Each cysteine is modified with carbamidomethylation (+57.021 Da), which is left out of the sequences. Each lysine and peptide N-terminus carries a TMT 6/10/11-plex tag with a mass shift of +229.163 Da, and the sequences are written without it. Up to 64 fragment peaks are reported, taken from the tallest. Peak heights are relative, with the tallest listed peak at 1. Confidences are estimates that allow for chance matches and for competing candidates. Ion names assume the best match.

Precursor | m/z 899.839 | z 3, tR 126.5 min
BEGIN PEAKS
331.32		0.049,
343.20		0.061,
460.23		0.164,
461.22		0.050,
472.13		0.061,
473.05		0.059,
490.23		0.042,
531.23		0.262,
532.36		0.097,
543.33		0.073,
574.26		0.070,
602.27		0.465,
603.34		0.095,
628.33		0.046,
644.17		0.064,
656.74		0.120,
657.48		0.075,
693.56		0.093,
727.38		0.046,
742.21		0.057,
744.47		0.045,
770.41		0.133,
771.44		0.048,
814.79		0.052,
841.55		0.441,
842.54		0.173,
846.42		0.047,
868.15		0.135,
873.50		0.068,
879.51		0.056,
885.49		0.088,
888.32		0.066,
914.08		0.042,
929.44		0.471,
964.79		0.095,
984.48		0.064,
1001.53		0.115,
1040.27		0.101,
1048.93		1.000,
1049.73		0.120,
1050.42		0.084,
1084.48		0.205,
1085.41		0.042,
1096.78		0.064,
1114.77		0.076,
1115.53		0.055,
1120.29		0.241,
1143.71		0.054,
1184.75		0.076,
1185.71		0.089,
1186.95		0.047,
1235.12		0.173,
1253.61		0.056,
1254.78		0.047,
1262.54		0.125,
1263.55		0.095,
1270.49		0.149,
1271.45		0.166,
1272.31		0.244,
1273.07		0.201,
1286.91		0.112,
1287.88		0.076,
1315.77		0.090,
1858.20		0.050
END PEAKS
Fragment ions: b1 at 331.32; b2 at 460.23; b2 isotope at 461.22; b3 at 531.23; y2 at 532.36; b4 at 602.27; b4 isotope at 603.34; y3-17 at 628.33; b11^2 at 656.74; y10^2 at 693.56; y4 at 744.47; b6 at 770.41; b6 isotope at 771.44; b7 at 841.55; b7 isotope at 842.54; y5 at 873.50; y14^2 at 929.44; y15^2 at 964.79; y6 at 1001.53; y17^2 at 1048.93; y18^2 at 1084.48; y7-18 at 1096.78; y7 at 1114.77; y8 at 1185.71; b20^2 at 1262.54; y9 at 1286.91; y9 isotope at 1287.88
Candidate peptides:
  TEAAPAAPMNEVTALQEVLKR, firm, 99%
PTMs: only the fixed ones
Calculated mass: 2696.4937 Da
Bonds covered: 15 of 20
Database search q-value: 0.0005
Neutral mass: 2696.495 Da
Specificity: one end was not made by the enzyme
Residues whose order the peaks leave open: P5-A6, P8-E11, V18-L19

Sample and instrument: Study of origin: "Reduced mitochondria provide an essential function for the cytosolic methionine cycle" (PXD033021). Sample: Paratrimastix pyriformis. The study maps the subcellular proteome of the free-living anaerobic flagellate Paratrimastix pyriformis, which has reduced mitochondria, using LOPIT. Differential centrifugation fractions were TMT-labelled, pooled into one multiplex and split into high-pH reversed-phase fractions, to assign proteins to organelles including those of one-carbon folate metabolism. Experimental condition: material: cells; tmt channels: differential centrifugation subcellular fractions (LOPIT). Protease used: trypsin. Mass spectrometer: Orbitrap Fusion. Fragmentation method: CID. Fragment m/z values are accurate only to about 0.5.